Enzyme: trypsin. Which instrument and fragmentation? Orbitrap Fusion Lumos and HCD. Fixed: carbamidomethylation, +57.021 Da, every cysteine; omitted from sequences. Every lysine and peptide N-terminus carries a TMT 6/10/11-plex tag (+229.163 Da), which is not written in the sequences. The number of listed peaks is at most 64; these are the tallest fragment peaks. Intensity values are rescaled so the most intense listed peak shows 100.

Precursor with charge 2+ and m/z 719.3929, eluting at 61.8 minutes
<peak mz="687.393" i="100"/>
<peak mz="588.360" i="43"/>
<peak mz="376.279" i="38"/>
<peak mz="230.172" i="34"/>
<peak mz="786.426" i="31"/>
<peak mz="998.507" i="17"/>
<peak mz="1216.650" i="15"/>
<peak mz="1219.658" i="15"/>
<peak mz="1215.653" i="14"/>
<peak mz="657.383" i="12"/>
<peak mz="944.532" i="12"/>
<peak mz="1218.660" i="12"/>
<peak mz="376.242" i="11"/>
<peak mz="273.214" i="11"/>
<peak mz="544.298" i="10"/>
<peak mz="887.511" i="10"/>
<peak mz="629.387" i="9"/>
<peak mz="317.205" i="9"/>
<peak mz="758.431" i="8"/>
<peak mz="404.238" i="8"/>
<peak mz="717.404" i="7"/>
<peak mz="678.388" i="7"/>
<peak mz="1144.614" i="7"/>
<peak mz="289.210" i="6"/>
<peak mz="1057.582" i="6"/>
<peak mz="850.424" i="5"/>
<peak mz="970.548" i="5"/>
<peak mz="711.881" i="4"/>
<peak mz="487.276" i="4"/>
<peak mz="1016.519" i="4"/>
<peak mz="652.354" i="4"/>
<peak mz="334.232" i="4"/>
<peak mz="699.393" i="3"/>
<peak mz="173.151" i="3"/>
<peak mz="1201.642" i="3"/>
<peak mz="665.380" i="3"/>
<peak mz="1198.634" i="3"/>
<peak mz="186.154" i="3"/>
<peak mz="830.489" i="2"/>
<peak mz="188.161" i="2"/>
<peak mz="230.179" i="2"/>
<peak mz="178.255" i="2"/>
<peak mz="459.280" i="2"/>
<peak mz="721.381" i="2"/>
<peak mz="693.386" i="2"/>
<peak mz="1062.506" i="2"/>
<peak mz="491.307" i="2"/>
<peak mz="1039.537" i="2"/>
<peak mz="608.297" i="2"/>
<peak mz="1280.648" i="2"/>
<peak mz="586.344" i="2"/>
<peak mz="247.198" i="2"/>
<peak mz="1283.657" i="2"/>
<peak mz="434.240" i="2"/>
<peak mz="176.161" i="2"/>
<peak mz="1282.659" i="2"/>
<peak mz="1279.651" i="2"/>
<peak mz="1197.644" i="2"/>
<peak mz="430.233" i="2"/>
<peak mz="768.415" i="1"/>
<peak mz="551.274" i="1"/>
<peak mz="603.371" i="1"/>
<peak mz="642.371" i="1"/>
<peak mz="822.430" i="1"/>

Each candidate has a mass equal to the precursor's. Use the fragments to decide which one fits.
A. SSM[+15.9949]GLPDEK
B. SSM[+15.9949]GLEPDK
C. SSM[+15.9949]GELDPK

Final answer: B, SSM[+15.9949]GLEPDK.

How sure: high
Interpreted peaks:
  230.172 cleaved tag
  289.210 a1
  317.205 b1
  376.242 a2
  376.279 y1
  404.238 b2
  487.276 b3-CH4SO
  491.307 y2
  544.298 b4-CH4SO
  551.274 b3
  588.360 y3
  608.297 b4
  657.383 b5-CH4SO
  687.393 parent-CH4SO^2
  693.386 a5
  699.393 y4-H2O
  717.404 y4
  721.381 b5
  786.426 b6-CH4SO
  822.430 a6
  830.489 y5
  850.424 b6
  887.511 y6
  970.548 y7-CH4SO
  998.507 b8-CH4SO
  1057.582 y8-CH4SO
  1062.506 b8